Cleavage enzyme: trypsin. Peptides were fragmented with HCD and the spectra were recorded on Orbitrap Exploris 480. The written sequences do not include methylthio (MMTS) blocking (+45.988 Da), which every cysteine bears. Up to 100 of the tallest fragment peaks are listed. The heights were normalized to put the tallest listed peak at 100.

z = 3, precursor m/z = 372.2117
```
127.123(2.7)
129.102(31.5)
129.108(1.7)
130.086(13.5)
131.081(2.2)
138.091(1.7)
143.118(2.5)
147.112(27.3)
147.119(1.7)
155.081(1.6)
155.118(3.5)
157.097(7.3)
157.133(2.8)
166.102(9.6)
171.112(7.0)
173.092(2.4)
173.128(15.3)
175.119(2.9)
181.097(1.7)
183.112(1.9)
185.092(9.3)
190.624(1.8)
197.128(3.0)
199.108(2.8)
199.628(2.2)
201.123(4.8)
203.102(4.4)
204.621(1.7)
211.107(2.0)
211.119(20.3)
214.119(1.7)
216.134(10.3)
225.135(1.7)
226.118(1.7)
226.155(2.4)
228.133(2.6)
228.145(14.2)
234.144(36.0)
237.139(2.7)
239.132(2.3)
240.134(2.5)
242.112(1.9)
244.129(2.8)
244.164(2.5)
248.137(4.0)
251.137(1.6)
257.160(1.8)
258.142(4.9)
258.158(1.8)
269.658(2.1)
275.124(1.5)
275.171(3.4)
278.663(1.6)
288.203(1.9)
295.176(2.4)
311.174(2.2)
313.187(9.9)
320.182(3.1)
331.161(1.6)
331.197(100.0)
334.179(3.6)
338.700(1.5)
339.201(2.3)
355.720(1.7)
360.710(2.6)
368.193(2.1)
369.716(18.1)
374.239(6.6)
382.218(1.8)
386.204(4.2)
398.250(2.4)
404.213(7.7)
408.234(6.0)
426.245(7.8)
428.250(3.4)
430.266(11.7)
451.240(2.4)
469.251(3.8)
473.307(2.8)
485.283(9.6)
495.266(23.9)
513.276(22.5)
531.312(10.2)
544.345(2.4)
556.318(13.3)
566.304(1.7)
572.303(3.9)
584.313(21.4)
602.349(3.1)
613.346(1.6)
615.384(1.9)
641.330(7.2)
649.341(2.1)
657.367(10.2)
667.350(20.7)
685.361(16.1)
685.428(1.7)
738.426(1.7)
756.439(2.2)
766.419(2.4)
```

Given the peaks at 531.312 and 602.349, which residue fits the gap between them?
gap=71.037; residue=alanine (A); residue mass=71.037

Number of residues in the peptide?
The peptide has 11 residues.

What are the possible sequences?
ARPTSATVPSK - secure

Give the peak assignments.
[(147.112, "y1"), (234.144, "y2"), (331.197, "y3"), (166.102, "y3^2"), (430.266, "y4"), (531.312, "y5"), (602.349, "y6"), (228.145, "b2"), (426.245, "b4"), (513.276, "b5"), (584.313, "b6"), (685.361, "b7"), (129.102, "y1-18"), (130.086, "y1-17"), (216.134, "y2-18"), (313.187, "y3-18"), (157.097, "y3-18^2"), (211.119, "b2-17"), (408.234, "b4-18"), (204.621, "b4-18^2"), (495.266, "b5-18"), (248.137, "b5-18^2"), (566.304, "b6-18"), (667.350, "b7-18"), (334.179, "b7-18^2"), (766.419, "b8-18"), (398.250, "a4"), (485.283, "a5"), (556.318, "a6"), (657.367, "a7"), (155.081, "int. AT-18"), (171.112, "int. PT-28"), (173.092, "int. AT"), (173.128, "int. TV-28"), (181.097, "int. PT-18"), (183.112, "int. TV-18"), (185.092, "int. PS"), (197.128, "int. VP"), (199.108, "int. PT"), (201.123, "int. TV")]

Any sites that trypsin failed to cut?
The peptide contains none.